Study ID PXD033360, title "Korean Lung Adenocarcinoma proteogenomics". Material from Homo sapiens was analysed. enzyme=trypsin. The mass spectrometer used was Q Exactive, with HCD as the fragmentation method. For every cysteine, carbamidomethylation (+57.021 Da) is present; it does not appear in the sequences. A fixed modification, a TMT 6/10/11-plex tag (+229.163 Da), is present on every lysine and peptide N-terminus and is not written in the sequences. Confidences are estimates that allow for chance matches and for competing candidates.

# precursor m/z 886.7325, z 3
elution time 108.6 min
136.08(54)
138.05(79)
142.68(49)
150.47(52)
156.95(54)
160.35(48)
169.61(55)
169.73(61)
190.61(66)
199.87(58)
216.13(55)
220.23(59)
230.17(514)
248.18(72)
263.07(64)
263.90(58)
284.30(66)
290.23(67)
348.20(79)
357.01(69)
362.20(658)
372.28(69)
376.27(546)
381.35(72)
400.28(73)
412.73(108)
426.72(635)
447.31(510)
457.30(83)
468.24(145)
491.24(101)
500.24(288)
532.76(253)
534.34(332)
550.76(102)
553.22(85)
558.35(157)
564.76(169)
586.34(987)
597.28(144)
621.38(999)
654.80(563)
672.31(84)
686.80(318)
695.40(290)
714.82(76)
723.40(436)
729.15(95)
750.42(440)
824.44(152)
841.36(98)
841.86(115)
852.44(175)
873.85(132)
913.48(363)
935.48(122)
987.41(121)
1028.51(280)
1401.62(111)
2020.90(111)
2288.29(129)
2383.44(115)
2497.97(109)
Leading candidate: GLGEHEM(+15.99)EEDEEDYESSAK
Chance of being right: 99%
Alternatives: -
Modifications: oxidation on M7; Molecular formula: C104[13C]8H170N24[15N]2O46S; Calculated monoisotopic mass: 2657.1692 Da; Precursor mass error: +2.4 ppm; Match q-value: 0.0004; Source protein: Leucyl-cystinyl aminopeptidase (LNPEP, Q9UIQ6); Precursor neutral mass: 2657.176 Da
Labelled peaks:
immonium Y 136.08
tag ion 230.17
b5(2+) 362.20
a2 372.28
y1 376.27
b2 400.28
b6(2+) 426.72
y2 447.31
b3 457.30
b7-H2O(2+) 491.24
b7(2+) 500.24
y3 534.34
a4 558.35
b8(2+) 564.76
b4 586.34
y4 621.38
b10(2+) 686.80
a5 695.40
b5 723.40
y5 750.42
b6 852.44
y6 913.48
b7-CH4SO 935.48
y7 1028.51
y10 1401.62